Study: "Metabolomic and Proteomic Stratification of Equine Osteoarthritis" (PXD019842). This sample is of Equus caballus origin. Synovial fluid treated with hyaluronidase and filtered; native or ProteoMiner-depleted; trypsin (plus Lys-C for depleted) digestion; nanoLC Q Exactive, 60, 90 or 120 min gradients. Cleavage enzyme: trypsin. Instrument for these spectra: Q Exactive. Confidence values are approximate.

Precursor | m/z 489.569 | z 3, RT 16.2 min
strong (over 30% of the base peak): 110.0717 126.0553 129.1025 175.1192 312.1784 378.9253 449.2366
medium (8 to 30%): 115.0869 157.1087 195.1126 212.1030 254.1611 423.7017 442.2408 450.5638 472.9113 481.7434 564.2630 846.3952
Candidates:
1. PPPNSQGPQDHHR, very strong
Mods: none; Molecular formula: C61H91N23O20; Protein match: Histidine-rich glycoprotein (hrg, A0A915VF08); Protein's organism: Equus caballus; Termini: one end was not made by the enzyme; Stretches of unproven order: P3-Q6, G7-Q9
Peak annotations: y1+ (175.12) | y2+ (312.18) | y3+ (449.24) | y4+ (564.26) | y7+ (846.40) | y7++ (423.70) | b2+ (195.11) | y1-H2O+ (157.11) | int. PN (212.10) | immonium H (110.07)